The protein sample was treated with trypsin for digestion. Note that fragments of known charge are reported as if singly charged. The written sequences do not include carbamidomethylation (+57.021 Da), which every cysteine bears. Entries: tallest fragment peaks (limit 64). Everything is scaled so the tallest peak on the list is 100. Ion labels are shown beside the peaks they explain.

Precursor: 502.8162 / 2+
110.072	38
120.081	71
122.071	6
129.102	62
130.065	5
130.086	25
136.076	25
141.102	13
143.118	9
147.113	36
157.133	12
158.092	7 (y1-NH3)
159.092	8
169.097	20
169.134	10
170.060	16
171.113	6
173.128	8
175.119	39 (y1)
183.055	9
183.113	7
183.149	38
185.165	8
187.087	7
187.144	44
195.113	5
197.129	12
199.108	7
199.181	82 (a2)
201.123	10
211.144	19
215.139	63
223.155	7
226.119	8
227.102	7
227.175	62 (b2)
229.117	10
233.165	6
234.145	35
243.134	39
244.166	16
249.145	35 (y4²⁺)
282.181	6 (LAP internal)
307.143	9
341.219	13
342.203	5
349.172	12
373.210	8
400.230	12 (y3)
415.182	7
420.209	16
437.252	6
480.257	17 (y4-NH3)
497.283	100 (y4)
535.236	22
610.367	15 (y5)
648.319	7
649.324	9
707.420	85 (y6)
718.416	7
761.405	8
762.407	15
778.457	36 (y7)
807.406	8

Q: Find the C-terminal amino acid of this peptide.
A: R (arginine).

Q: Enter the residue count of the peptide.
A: Number of residues: 9.

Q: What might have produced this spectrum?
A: LLAPLPPQR
Certainty: 99%

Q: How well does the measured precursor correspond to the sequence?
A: A theoretical m/z of 502.8162 puts the error at 0.0 ppm.

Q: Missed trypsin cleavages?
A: No site was missed.

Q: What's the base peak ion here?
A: m/z 497.283 is labelled y4, which refers to the last 4 residues (PPQR), charge 1+.